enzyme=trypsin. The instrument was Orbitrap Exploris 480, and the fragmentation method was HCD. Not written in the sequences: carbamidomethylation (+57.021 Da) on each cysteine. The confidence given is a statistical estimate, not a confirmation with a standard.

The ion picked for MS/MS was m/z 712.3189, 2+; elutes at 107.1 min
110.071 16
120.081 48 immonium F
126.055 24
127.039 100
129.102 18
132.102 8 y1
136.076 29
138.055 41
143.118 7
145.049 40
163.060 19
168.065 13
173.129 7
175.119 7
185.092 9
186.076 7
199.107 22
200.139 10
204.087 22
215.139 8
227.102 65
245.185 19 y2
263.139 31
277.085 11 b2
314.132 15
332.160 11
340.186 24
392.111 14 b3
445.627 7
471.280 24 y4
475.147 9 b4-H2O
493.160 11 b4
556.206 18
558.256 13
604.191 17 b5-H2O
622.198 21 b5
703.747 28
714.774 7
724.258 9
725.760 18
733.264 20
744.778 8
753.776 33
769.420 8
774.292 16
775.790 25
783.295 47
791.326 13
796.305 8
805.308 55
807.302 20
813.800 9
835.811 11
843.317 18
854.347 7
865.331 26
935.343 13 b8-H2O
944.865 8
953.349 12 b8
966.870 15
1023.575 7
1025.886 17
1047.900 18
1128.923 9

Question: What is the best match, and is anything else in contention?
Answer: M(+15.99)EDTEPFSPELL (almost certain, 99%)

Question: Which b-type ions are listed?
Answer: b2, b3, b4, b5 and b8.

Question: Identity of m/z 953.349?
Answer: For m/z 953.349, the assignment is b8: the first 8 residues (MEDTEPFS), charge 1+.

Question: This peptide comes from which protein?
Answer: Guanine nucleotide-binding protein G(o) subunit alpha (GNAO1, P08239), residues 114 to 125.

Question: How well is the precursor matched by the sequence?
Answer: The m/z should be 712.3185 in theory, so the error is +0.6 ppm.